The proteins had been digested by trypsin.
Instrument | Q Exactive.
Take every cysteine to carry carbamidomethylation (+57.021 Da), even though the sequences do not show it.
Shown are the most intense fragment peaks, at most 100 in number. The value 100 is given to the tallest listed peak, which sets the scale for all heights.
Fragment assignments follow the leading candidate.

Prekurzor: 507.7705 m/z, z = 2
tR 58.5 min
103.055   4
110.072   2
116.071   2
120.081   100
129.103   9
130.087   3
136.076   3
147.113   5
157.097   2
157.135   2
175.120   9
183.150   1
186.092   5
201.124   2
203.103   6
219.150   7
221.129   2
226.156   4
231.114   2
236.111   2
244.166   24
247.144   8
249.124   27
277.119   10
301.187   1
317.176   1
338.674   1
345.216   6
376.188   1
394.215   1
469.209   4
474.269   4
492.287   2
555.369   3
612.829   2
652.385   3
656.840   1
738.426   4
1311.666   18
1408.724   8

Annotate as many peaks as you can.
120.081 imm(F); 129.103 y1-18; 130.087 y1-17; 147.113 y1; 219.150 internal-FV-28; 226.156 y2-18; 244.166 y2; 247.144 internal-FV; 249.124 a2; 277.119 b2; 345.216 y3; 376.188 internal-EFV; 394.215 internal-FVF; 474.269 y4-18; 492.287 y4; 738.426 y6

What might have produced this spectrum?
* FEFVFTPK (0.99)

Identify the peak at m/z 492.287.
m/z 492.287 corresponds to y4, i.e. the last 4 residues (FTPK), charge 1+.

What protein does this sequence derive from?
IS630 family transposase (FUT82_05390, A0A5D5BRH9, Treponema phagedenis), residues 312 to 319 (other genes whose proteins hold it: 13).

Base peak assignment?
m/z 120.081 is assigned as imm(F), that is, the immonium ion of phenylalanine.

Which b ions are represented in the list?
b2.